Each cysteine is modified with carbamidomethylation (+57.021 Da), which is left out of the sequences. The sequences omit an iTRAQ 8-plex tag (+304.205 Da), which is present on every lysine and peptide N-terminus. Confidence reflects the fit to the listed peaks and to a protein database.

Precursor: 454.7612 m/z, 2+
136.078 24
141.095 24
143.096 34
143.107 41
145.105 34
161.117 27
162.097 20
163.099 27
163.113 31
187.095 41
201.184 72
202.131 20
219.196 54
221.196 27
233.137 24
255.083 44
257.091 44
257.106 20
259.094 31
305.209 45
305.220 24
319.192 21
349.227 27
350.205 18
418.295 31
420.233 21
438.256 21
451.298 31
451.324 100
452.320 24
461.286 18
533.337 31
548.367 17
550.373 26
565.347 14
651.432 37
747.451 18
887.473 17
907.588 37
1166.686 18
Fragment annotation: nothing assigned
Candidate: unassigned
Precursor neutral mass: 907.508 Da

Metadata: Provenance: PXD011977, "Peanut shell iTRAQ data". Material from Arachis hypogaea was analysed. The sample: run type: fraction series; material: shell; extract: high-pH reversed-phase peptide fraction; itraq channels: mixed treatment conditions. Proteins were proteolysed with trypsin. Acquisition was done on TripleTOF 5600.